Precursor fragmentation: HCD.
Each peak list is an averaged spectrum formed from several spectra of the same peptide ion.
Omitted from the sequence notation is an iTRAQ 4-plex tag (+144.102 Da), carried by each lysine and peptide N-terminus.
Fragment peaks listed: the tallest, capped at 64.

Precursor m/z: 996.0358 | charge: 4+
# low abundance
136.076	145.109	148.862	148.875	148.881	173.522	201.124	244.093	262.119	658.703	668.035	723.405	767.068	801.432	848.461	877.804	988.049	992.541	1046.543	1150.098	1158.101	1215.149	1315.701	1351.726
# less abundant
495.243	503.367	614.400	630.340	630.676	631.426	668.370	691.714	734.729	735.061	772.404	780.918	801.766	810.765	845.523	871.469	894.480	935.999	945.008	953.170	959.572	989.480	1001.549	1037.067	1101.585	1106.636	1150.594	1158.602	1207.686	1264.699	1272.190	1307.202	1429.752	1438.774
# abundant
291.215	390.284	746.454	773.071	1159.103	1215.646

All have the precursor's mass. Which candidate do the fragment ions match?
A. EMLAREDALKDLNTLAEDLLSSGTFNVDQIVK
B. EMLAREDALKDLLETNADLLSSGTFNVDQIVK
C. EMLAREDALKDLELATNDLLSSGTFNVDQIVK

Answer: A
Matched b and y fragment ions: 32 for A, 25 for B and 25 for C.

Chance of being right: 99%
Labelled peaks: 145.109 is whole tag; 201.124 is internal LS; 244.093 is internal DQ; 262.119 is internal FN; 291.215 is y1; 390.284 is y2; 495.243 is b7^2; 503.367 is y3; 614.400 is y4-17; 630.340 is b14^3; 630.676 is b14^3 13C; 631.426 is y4; 668.035 is b15^3; 668.370 is b15^3 13C; 691.714 is b16^3; 723.405 is b10^2; 734.729 is b17^3; 735.061 is b17^3 13C; 746.454 is y5; 772.404 is b11-17^2; 773.071 is b18^3; 780.918 is b11^2; 810.765 is b19^3; 845.523 is y6; 848.461 is b20^3; 894.480 is b13^2; 935.999 is b14-18^2; 945.008 is b14^2; 959.572 is y7; 989.480 is b7; 992.541 is b15-18^2; 1001.549 is b15^2; 1037.067 is b16^2; 1101.585 is b17^2; 1106.636 is y8; 1150.098 is b18-18^2; 1150.594 is b18-17^2; 1159.103 is b18^2; 1207.686 is y9; 1215.646 is b19^2; 1264.699 is y10; 1272.190 is b20^2; 1315.701 is b21^2; 1351.726 is y11; 1429.752 is b24-17^2; 1438.774 is y12